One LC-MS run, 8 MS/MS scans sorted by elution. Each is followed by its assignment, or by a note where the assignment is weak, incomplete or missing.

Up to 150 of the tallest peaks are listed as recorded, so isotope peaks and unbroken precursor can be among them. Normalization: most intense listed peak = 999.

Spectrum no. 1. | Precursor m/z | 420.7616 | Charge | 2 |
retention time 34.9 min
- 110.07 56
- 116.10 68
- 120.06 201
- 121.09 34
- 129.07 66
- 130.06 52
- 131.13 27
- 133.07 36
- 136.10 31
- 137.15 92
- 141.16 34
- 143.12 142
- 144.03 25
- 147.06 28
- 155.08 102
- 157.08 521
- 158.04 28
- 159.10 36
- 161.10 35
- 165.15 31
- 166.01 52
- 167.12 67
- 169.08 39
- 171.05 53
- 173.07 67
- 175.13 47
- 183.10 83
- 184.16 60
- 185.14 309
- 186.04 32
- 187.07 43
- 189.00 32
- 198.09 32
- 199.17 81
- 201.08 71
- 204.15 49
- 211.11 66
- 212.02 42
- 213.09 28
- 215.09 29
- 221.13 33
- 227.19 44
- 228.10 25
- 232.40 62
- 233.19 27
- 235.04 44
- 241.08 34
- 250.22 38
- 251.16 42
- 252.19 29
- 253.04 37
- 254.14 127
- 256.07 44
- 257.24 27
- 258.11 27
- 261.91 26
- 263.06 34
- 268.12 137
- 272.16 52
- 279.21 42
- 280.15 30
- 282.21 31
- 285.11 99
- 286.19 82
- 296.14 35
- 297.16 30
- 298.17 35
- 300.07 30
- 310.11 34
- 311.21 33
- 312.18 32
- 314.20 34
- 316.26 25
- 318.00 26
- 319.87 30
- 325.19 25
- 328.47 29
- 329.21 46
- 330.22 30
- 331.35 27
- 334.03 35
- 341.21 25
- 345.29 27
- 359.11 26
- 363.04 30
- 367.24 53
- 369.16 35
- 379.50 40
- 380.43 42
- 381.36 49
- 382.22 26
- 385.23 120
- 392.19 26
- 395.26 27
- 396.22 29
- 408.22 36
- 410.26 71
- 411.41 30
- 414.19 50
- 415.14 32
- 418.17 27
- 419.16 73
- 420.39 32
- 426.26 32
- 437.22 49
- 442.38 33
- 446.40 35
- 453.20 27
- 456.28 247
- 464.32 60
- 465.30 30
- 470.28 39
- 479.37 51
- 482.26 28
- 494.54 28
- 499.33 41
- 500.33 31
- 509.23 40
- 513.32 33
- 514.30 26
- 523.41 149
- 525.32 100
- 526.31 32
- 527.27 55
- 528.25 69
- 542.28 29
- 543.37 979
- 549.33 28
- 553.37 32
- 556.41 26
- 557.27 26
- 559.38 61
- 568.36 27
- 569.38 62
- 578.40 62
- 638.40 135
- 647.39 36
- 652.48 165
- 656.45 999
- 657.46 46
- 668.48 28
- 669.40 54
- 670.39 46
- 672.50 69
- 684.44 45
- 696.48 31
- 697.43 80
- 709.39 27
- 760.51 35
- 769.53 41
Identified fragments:
286.19  y2 +TR[Label:13C(6)15N(4)]
543.37  y5 +SAV
656.45  y6 +L
769.53  y7 +L
268.12  y2-H2O
525.32  y5-H2O
157.08  a2
185.14  y1 or b2
385.23  y3 or b4
456.28  y4 or b5
638.40  b7-H2O or y6-H2O
657.46  y6 iso1
Ranked matches: {"ALLSAVTR[Label:13C(6)15N(4)]": "almost certain, 99%"}
Theoretical neutral mass: 839.5104 Da
Share of listed intensity explained: 37%
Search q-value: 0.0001
Precursor neutral mass: 839.509 Da

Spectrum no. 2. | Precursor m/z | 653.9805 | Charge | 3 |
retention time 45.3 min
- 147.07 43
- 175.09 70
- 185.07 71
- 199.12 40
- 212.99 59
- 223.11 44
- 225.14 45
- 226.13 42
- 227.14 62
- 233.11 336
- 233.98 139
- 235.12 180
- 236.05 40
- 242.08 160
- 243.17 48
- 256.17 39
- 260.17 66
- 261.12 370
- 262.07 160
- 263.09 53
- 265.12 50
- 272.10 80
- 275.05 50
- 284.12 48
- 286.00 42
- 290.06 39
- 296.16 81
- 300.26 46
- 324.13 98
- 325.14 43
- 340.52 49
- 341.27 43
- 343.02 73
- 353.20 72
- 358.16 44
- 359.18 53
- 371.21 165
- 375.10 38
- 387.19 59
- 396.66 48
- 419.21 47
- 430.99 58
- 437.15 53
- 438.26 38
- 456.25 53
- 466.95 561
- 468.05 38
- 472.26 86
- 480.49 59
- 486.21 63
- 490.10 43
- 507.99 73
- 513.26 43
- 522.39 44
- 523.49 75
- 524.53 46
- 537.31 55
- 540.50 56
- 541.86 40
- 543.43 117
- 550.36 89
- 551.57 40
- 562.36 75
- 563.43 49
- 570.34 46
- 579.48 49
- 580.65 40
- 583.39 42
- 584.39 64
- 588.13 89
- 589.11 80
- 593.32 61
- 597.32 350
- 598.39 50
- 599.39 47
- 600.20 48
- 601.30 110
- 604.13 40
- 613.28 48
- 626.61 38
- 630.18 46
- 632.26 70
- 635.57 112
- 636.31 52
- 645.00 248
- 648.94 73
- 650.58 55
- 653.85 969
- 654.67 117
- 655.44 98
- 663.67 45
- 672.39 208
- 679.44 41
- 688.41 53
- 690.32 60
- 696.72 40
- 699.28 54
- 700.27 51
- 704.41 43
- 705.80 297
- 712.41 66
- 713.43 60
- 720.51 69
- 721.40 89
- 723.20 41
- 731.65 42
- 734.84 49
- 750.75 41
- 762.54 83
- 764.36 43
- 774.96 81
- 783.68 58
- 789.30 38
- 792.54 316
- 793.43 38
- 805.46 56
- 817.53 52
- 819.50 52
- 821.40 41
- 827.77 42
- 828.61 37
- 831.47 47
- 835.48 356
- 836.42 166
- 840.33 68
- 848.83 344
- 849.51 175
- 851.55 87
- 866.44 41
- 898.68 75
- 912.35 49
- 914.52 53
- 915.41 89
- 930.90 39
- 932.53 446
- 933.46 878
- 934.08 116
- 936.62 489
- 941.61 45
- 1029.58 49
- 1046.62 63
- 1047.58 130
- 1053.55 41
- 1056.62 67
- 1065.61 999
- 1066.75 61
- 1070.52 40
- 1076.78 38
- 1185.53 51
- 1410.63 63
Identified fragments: -
Ranked matches: unassigned
Precursor neutral mass: 1958.920 Da

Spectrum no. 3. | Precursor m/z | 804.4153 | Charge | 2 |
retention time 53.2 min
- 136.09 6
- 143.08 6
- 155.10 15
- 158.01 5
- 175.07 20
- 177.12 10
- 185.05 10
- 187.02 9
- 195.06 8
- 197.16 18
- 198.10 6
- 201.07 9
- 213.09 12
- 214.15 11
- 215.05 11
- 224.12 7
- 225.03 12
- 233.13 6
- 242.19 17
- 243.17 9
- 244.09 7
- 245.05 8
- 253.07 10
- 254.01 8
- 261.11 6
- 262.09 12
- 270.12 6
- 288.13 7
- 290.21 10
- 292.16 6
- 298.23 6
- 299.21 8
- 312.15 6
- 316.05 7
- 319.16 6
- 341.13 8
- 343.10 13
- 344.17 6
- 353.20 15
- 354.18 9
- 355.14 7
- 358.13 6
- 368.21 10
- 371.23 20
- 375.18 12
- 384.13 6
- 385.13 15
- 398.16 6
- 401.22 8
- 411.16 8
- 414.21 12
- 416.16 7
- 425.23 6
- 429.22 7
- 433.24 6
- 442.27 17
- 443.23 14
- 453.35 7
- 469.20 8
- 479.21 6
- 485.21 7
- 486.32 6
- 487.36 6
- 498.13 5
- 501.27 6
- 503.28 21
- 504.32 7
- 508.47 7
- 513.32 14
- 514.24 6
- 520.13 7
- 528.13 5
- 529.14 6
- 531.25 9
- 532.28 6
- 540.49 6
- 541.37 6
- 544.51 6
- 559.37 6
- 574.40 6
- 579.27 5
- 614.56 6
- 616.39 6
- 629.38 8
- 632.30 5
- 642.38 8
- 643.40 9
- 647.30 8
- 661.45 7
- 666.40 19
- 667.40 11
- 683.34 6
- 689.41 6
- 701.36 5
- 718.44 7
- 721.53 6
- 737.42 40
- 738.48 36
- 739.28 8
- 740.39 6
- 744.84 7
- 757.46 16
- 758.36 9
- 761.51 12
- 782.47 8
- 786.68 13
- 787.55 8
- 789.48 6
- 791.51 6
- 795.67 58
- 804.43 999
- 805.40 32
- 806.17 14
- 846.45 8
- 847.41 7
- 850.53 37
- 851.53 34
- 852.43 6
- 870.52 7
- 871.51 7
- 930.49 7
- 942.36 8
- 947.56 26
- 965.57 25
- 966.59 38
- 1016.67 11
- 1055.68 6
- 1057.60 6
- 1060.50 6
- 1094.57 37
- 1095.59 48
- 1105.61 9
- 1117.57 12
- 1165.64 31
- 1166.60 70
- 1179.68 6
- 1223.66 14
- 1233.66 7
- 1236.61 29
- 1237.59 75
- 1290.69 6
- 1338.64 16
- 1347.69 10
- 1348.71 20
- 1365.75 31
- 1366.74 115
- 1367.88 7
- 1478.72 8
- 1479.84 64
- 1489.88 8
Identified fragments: -
Ranked matches: no reliable match
Precursor neutral mass: 1606.816 Da

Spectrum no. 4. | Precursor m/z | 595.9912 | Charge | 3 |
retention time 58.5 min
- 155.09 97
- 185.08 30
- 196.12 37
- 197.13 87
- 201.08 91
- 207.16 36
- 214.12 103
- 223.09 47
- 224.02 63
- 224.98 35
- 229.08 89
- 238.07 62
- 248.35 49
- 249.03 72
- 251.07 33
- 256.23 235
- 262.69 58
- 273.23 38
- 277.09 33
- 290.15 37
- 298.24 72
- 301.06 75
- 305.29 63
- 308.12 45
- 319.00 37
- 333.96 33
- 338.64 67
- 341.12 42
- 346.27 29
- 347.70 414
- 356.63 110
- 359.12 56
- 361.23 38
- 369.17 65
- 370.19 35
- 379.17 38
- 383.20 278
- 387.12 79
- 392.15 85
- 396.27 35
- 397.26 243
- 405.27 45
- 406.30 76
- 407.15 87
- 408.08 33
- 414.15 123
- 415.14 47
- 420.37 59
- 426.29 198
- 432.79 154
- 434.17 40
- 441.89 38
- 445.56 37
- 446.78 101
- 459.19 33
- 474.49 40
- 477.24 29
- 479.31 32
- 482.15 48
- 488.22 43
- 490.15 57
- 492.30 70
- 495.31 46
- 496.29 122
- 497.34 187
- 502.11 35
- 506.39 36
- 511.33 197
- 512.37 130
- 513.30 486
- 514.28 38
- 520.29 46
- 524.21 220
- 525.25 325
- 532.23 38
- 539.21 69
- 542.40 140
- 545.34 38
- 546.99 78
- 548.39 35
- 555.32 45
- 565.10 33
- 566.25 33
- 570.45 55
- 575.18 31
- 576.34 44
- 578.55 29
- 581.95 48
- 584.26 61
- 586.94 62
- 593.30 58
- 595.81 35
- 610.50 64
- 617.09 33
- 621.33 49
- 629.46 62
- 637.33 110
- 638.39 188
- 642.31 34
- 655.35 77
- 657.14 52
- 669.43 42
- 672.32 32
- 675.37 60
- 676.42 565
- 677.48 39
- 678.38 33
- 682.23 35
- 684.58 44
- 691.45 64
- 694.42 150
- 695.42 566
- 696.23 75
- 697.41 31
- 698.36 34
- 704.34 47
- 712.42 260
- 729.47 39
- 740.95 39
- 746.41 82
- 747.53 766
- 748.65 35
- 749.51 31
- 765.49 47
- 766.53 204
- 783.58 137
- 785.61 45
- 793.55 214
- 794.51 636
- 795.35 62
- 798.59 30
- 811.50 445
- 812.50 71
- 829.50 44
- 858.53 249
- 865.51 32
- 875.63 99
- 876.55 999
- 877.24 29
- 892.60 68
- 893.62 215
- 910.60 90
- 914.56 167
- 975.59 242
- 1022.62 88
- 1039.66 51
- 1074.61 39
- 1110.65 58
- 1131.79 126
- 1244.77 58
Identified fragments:
155.09  y1 +K[Label:13C(6)15N(2)]
256.23  y2 +T
426.29  y4 +GL
513.30  y5 +S
676.42  y6 +Y
747.53  y7 +A
876.55  y8 +E
975.59  y9 +V
1074.61  y10 +V
1131.79  y11 +G
1244.77  y12 +L
691.45  y13++ +H
829.50  y15++ +LY
405.27  b3 +QLY
542.40  b4 +H
655.35  b5 +L
712.42  b6 +G
811.50  b7 +V
910.60  b8 +V
1039.66  b9 +E
1110.65  b10 +A
495.31  y5-H2O
496.29  y5-NH3
729.47  y7-H2O
858.53  y8-H2O
524.21  b4-H2O
525.25  b4-NH3
638.39  b5-NH3
694.42  b6-H2O
695.42  b6-NH3
793.55  b7-H2O
794.51  b7-NH3
446.78  b8-H2O++
1022.62  b9-NH3
511.33  b9-H2O++
214.12  a2 or y4++
637.33  b11++ or b5-H2O
677.48  y6 iso1
696.23  b6-NH3 iso1
748.65  y7 iso1
795.35  b7-NH3 iso1
812.50  b7 iso1
Ranked matches: {"QLYHLGVVEAYSGLTK[Label:13C(6)15N(2)]": "almost certain, 99%"}
Theoretical neutral mass: 1784.9552 Da
Share of listed intensity explained: 55%
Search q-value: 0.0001
Precursor neutral mass: 1784.952 Da

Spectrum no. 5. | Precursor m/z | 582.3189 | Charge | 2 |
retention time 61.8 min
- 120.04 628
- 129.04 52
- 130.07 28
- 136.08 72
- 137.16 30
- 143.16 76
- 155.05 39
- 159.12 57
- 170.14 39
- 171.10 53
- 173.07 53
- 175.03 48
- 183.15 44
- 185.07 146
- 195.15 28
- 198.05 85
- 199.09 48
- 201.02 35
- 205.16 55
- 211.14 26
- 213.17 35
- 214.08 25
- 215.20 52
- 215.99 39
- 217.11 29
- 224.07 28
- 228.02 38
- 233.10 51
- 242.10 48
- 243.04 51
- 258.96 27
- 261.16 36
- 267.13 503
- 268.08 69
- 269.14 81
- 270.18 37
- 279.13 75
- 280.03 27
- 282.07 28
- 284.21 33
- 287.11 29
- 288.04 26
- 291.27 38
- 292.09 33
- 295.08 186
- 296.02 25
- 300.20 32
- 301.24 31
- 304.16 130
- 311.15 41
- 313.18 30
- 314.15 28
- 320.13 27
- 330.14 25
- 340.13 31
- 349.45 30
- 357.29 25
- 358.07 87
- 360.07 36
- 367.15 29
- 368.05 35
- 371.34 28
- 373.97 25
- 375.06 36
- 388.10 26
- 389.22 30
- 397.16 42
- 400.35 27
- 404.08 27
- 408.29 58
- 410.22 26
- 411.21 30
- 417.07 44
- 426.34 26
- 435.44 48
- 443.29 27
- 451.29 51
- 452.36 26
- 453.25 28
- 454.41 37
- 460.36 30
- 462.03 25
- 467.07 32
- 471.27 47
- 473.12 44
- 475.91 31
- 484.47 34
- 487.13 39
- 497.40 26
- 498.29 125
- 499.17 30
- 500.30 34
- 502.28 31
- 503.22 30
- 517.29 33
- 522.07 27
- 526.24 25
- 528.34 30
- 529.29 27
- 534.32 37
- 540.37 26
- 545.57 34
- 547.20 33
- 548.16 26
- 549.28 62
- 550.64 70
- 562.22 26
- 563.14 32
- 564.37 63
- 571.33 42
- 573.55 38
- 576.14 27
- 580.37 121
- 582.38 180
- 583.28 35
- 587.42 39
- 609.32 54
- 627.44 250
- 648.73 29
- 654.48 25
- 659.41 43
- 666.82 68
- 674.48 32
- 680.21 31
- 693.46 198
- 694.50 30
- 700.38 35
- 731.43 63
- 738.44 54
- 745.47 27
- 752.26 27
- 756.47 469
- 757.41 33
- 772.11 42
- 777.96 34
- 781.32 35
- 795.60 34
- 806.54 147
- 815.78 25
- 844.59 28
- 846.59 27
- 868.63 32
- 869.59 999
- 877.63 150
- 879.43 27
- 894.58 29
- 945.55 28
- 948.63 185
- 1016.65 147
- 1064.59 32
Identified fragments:
185.07  y1 +R[Label:13C(6)15N(4)]
284.21  y2 +V
498.29  y4 +TL
627.44  y5 +E
756.47  y6 +E
869.59  y7 +L
1016.65  y8 +F
295.08  b2 +FF
408.29  b3 +L
738.44  y6-H2O
267.13  a2
499.17  y4 iso1
757.41  y6 iso1
Ranked matches: {"FFLEETLVR[Label:13C(6)15N(4)]": "almost certain, 99%"}
Theoretical neutral mass: 1162.6262 Da
Share of listed intensity explained: 32%
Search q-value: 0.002
Precursor neutral mass: 1162.623 Da

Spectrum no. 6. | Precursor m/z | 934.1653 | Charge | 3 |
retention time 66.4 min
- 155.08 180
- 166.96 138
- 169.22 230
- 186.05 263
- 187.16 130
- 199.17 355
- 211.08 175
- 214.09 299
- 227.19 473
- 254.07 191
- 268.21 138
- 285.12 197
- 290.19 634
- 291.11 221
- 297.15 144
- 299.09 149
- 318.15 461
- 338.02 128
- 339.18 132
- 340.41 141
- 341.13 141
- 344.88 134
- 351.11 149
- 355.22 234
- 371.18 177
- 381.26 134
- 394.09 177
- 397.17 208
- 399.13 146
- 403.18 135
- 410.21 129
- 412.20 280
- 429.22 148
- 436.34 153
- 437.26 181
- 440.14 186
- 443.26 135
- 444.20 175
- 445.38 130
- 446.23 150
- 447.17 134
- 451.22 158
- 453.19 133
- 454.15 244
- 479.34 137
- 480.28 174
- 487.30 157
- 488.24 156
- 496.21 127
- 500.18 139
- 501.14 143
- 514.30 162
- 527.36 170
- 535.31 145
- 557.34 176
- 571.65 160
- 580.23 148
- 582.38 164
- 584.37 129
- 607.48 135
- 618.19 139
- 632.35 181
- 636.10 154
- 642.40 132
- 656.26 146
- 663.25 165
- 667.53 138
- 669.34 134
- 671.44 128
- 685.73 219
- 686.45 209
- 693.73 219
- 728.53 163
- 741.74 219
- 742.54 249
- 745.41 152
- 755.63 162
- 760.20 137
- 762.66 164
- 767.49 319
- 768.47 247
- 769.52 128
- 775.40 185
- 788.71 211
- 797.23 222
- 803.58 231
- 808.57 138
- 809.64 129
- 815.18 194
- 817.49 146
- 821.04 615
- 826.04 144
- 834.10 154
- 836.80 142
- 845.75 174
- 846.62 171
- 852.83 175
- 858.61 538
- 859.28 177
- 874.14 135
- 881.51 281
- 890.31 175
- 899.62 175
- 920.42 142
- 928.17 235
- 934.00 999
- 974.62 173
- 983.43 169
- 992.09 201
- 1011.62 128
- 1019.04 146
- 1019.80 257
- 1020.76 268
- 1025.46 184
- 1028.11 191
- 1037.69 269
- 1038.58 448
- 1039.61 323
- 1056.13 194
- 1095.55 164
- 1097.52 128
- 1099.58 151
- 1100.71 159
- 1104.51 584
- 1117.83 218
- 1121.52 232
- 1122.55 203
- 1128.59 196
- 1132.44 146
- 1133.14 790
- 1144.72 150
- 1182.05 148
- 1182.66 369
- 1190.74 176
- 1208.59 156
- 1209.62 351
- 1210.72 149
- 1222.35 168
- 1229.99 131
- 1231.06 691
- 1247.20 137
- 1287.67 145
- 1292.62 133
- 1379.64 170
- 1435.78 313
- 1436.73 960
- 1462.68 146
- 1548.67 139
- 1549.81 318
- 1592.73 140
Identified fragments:
155.08  y1 +K[Label:13C(6)15N(2)]
268.21  y2 +I
355.22  y3 +S
412.20  y4 +G
527.36  y5 +D
1182.66  y10
992.09  y17++
1020.76  y18++ +G
1056.13  y19++ +A
1104.51  y20++ +P
1133.14  y21++ +G
1231.06  y23++ +PV
1287.67  y24++ +L
227.19  b2 +LI
340.41  b3 +L
437.26  b4 +P
199.17  a2
Ranked matches: {"LILPVGPAGGNQMLEQYDK[Label:13C(6)15N(2)]LQDGSIK[Label:13C(6)15N(2)]": "almost certain, 99%"}
Theoretical neutral mass: 2799.4812 Da
Share of listed intensity explained: 17%
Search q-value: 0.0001
Precursor neutral mass: 2799.474 Da

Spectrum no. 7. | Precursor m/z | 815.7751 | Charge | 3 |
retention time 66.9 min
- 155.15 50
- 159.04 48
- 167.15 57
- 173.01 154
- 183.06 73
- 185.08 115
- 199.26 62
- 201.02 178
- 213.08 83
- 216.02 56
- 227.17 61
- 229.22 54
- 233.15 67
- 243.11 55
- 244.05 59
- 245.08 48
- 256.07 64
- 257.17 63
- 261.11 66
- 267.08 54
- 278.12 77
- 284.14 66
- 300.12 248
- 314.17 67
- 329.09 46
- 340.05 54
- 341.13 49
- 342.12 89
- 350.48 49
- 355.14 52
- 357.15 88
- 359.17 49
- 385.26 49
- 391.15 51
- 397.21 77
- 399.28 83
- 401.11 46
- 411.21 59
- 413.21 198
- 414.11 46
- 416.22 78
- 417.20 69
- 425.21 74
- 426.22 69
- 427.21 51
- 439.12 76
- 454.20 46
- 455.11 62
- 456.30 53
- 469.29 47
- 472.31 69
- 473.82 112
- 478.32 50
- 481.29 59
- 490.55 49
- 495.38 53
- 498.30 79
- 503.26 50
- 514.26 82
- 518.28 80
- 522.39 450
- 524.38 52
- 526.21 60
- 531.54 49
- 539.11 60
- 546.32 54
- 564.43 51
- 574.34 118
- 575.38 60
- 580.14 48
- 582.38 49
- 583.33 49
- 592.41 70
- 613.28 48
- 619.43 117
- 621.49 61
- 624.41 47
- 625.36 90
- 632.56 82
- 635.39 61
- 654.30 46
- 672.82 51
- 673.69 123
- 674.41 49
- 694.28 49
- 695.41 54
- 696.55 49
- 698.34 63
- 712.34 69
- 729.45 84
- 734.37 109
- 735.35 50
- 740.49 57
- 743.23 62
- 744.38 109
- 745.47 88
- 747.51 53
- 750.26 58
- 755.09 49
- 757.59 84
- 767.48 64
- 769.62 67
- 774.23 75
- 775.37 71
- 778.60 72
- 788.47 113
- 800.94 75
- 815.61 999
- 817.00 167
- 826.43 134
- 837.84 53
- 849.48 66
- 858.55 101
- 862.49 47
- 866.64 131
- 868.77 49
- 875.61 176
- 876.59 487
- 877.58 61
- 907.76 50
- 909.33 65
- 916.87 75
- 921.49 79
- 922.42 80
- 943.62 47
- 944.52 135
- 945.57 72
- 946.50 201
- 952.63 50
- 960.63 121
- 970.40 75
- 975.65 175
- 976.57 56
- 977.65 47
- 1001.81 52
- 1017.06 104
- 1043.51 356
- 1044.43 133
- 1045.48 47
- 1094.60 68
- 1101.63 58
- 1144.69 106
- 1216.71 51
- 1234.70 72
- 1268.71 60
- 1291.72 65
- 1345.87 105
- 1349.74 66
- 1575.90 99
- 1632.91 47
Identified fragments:
155.15  y1 +K[Label:13C(6)15N(2)]
876.59  y7
975.65  y8 +V
1234.70  y10 +C[Carbamidomethyl]V
1349.74  y11 +D
1575.90  y13 +PE
788.47  y13++
1632.91  y14 +G
866.64  y15++ +V
916.87  y16++ +T
960.63  y17++ +S
1017.06  y18++ +I
201.02  b2 +AE
300.12  b3 +V
413.21  b4 +L
613.28  b6 +IS
858.55  y7-H2O
1216.71  y10-H2O
183.06  b2-H2O
173.01  a2
414.11  b4 iso1
877.58  y7 iso1
976.57  y8 iso1
Ranked matches: {"AEVLISTVGPEDC[Carbamidomethyl]VVPFLTR[Label:13C(6)15N(4)]PK[Label:13C(6)15N(2)]": "almost certain, 99%"}
Theoretical neutral mass: 2444.3104 Da
Share of listed intensity explained: 21%
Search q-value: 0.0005
Precursor neutral mass: 2444.303 Da

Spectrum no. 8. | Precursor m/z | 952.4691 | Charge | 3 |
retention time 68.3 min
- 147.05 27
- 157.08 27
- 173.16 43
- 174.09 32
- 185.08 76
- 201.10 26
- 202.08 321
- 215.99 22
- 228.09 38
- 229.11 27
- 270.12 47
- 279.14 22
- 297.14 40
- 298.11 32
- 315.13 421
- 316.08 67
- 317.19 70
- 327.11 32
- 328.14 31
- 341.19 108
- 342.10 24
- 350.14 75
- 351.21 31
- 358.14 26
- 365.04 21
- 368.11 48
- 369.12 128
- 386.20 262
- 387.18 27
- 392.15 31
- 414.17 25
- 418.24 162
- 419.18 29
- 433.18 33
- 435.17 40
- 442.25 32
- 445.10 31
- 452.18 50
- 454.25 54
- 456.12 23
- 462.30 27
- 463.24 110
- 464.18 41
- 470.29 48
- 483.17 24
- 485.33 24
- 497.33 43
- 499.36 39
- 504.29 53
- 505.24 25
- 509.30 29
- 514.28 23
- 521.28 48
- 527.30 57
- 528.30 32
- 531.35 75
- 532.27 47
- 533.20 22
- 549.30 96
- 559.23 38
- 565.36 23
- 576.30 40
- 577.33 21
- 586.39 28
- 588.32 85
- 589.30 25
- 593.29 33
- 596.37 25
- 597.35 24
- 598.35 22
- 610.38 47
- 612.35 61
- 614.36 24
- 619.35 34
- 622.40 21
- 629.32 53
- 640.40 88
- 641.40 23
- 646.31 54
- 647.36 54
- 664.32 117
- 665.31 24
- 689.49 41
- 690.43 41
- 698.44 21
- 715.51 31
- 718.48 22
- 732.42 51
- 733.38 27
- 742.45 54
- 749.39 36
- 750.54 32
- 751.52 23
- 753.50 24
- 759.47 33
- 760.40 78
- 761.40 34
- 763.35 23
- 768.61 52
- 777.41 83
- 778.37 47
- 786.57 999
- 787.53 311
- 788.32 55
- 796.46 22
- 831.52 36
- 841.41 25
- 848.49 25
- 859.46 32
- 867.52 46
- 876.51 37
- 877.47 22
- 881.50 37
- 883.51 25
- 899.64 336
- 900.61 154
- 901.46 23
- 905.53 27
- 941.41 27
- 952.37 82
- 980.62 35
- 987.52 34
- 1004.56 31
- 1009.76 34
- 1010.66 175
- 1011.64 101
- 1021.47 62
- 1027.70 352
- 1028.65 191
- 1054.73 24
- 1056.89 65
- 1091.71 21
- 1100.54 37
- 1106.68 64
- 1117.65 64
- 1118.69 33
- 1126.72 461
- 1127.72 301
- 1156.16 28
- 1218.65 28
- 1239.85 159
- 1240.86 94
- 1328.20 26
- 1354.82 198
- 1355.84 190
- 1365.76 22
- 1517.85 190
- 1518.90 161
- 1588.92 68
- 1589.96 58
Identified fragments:
185.08  y1 +R[Label:13C(6)15N(4)]
497.33  y4 +NTP
610.38  y5 +I
867.52  y7 +AW
980.62  y8 +L
1117.65  y9 +H
1218.65  y10 +T
1365.76  y11 +F
201.10  b2 +SI
315.13  b3 +N
173.16  a2
1118.69  y9 iso1
Ranked matches: {"SINTEVVAC[Carbamidomethyl]SVDSQFTHLAWINTPR[Label:13C(6)15N(4)]": "more likely than not, 80%", "anything else": "less likely, 20%"}
Precursor neutral mass: 2854.385 Da

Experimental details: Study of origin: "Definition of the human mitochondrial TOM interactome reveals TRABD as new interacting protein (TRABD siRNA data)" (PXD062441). Sampled organism(s): Homo sapiens. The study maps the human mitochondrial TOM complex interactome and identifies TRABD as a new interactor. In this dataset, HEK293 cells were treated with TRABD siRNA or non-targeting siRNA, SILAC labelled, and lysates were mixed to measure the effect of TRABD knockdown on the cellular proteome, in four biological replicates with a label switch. Sample conditions: strain: HEK293 Flp-In T-REx; material: whole cell lysate; medium: SILAC DMEM high glucose with 10% dialyzed FBS; time: 72 h after siRNA transfection; silac mix: TRABD siRNA versus non-targeting siRNA. The proteins underwent trypsin digestion. Peptides were fragmented with HCD and the spectra were recorded on Orbitrap Ascend. Fragment masses are of low resolution, good to about 0.5 m/z.